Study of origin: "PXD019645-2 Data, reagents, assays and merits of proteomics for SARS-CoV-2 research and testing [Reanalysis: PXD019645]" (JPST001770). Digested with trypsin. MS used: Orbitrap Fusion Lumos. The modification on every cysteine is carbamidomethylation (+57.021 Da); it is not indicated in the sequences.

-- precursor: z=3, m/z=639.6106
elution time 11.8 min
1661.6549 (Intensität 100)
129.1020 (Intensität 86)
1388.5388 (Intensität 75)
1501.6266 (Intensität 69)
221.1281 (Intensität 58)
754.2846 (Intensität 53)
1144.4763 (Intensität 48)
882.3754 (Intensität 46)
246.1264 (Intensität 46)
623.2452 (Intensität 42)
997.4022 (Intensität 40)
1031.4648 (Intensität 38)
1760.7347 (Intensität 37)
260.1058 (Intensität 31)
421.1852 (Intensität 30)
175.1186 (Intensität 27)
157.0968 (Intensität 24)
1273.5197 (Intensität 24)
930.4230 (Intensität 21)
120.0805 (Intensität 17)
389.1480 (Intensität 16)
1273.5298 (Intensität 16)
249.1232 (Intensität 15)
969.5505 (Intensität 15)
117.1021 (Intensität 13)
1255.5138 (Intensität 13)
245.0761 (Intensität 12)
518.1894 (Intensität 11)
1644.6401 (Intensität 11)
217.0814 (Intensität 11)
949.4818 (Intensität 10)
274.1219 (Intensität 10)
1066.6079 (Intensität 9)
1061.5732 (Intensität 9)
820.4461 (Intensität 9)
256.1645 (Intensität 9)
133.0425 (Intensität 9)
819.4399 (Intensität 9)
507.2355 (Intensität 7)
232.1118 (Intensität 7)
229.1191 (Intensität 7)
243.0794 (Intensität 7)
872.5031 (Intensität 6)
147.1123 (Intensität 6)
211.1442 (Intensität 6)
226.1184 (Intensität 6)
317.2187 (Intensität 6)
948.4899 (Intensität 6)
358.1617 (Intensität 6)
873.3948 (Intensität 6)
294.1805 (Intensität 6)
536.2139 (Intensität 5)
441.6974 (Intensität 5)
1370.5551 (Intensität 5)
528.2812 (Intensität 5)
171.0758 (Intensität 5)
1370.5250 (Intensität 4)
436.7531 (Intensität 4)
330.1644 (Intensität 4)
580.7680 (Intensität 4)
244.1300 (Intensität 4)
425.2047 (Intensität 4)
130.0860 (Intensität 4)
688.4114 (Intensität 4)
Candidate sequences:
* GVVCIDEFDKMSDMDR, probability 99%
Chemical formula: C78H125N21O29S3; Precursor neutral mass: 1915.810 Da; Residues the ladder does not order: G1-V2, M14-D15
Fragment ions:
175.1186: y1
421.1852: y3
536.2139: y4
623.2452: y5
754.2846: y6
882.3754: y7
441.6974: y7++
997.4022: y8
1144.4763: y9
1273.5197: y10
1388.5388: y11
1501.6266: y12
1661.6549: y13
1760.7347: y14
157.0968: b2
256.1645: b3
1255.5138: y10-H2O
1370.5250: y11-H2O
1644.6401: y13-NH3
129.1020: a2
217.0814: internal-DE-CO
229.1191: internal-ID
232.1118: internal-VC-CO
244.1300: internal-DK
245.0761: internal-DE
246.1264: internal-CI-CO
260.1058: internal-VC
274.1219: internal-CI
358.1617: internal-IDE
389.1480: internal-CID
518.1894: internal-CIDE
120.0805: immonium F
133.0425: immonium C(cam)